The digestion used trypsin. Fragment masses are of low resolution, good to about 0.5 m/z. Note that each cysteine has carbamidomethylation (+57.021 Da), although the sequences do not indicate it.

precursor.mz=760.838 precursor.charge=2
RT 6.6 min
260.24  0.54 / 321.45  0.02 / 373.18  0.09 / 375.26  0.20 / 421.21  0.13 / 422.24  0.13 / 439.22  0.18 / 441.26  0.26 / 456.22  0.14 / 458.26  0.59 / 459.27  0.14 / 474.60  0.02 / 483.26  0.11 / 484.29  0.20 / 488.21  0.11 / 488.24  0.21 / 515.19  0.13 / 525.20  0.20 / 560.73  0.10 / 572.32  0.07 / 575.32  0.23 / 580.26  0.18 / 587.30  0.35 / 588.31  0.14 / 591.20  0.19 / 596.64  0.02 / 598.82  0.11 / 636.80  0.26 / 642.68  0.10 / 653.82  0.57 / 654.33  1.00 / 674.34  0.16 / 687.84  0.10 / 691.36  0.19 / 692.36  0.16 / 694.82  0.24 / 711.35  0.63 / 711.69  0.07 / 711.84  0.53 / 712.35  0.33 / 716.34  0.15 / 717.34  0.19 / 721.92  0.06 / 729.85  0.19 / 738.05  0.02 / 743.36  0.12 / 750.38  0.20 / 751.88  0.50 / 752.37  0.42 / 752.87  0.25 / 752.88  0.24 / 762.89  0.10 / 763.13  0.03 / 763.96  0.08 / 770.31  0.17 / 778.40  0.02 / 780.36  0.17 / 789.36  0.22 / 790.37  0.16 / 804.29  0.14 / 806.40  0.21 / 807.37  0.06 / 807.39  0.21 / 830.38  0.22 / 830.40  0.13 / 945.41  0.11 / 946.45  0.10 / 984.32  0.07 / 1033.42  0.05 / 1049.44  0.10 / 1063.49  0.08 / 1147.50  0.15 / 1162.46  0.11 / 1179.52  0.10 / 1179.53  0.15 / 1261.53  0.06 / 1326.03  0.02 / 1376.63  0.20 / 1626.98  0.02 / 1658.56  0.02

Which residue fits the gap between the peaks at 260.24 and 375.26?
gap=115.02; residue=aspartate (D); residue mass=115.03

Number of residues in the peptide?
A total of 13 residues.

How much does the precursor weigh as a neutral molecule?
From (m/z − 1.00728) × 2 we get 1519.661 Da.

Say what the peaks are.
mz,ion
260.24,y2
375.26,y3
441.26,b4-NH3
458.26,b4
459.27,b4 iso1
587.30,b5
588.31,b5 iso1
653.82,y11²⁺
674.34,y6-NH3
687.84,b12²⁺
691.36,y6
711.35,y12²⁺
751.88,precursor-H2O²⁺
789.36,y7-NH3
806.40,y7
807.37,y7 iso1
830.38,b7
1063.49,y9
1261.53,b11

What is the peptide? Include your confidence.
VDKDEQDNSDDLK
Est. probability: 0.99

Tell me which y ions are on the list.
y2, y3, y6, y7, y9, y11 and y12.

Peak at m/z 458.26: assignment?
m/z 458.26 corresponds to b4, i.e. the first 4 residues (VDKD), charge 1+.

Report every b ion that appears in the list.
b4, b5, b7, b11 and b12.